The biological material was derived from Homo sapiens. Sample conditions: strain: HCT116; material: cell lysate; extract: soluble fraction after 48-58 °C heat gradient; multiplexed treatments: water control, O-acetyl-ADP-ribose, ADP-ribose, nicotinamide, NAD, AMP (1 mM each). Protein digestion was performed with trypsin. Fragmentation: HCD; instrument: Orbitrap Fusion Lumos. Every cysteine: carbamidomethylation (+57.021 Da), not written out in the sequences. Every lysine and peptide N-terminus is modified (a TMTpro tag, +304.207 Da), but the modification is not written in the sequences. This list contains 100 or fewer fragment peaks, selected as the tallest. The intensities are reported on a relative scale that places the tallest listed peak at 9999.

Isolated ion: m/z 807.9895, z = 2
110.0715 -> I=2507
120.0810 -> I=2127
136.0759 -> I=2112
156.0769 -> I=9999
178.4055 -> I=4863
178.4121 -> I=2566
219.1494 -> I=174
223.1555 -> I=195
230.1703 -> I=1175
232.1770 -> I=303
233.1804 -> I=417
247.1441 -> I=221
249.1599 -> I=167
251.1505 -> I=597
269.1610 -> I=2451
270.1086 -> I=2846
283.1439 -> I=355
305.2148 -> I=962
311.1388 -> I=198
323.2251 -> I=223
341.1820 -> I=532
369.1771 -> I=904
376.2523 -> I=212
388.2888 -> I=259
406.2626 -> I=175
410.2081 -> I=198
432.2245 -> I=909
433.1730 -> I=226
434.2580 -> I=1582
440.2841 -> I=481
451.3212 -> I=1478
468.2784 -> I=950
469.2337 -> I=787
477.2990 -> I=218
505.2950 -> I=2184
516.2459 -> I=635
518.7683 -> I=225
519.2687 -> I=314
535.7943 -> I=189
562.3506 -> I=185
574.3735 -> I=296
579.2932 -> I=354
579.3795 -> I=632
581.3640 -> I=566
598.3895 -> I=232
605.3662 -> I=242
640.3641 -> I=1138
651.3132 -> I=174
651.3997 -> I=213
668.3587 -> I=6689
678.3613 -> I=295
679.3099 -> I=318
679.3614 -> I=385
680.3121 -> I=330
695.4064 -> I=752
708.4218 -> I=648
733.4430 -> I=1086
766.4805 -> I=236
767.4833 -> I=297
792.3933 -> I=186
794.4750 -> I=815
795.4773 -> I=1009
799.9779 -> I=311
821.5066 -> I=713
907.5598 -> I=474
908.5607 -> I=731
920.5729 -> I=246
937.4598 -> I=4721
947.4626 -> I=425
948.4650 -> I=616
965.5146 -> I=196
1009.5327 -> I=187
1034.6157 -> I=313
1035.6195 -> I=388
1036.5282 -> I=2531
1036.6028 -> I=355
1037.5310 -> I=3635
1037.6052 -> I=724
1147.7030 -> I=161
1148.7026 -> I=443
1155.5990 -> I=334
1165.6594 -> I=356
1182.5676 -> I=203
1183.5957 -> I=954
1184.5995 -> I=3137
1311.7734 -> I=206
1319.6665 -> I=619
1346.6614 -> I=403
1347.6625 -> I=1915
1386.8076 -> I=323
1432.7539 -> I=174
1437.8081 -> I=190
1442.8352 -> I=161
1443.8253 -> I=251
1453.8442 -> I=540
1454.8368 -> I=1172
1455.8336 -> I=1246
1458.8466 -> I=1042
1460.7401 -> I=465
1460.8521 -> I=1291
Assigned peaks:
451.3212  y1
579.3795  y2
708.4218  y3
821.5066  y4
920.5729  y5
1034.6157  y6
1147.7030  y7
468.2784  b1
581.3640  b2
695.4064  b3
794.4750  b4
907.5598  b5
1036.6028  b6
562.3506  y2-NH3
440.2841  a1
766.4805  a4
136.0759  imm. Y
305.2148  cleaved tag
1035.6195  y6 M+1
Rank 1: YLNVLEQK (prob. 0.90)
Modified residues: only the fixed ones | Chemical formula: C62[13C]14H125N13[15N]4O20 | Calculated mass: 1613.9638 Da | Explained intensity: 13% | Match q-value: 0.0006 | From protein: Coatomer subunit gamma-1 (COPG1, Q9Y678) | Taxon: Homo sapiens | Measured neutral mass: 1613.964 Da | Termini: one end was not made by the enzyme | Order taken from the database: none